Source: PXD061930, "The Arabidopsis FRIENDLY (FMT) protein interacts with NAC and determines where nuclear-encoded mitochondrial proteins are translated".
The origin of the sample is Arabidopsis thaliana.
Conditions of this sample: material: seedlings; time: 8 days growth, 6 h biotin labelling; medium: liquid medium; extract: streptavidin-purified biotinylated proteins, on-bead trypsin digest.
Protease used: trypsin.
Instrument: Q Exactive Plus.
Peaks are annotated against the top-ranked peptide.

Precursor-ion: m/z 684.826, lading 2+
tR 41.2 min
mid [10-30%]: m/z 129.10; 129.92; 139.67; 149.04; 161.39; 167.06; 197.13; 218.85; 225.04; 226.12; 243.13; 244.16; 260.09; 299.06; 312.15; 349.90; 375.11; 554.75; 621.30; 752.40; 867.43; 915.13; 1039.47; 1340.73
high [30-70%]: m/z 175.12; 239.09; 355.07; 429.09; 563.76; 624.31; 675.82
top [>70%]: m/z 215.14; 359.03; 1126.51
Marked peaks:
* 175.12 = y1 +R
* 624.31 = y5
* 752.40 = y6 +K
* 867.43 = y7 +D
* 1039.47 = y9 +GD
* 1126.51 = y10 +S
* 563.76 = y10²⁺
* 243.13 = b2 +EL
* 554.75 = y10-H2O²⁺
* 312.15 = b3-H2O
* 215.14 = a2
* 675.82 = precursor-H2O²⁺
* 260.09 = internal SGD
* 375.11 = internal SGDD
Peptide: ELSGDDKSSFQR (99%)
PTMs: none
Elemental formula: C56H89N17O23
Monoisotopic mass: 1367.6317 Da
Share of listed intensity explained: 52%
Bonds covered: 6 of 11
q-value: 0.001
Observed mass: 1367.637 Da
Order taken from the database: E1-L2, G4-D5, S8-Q11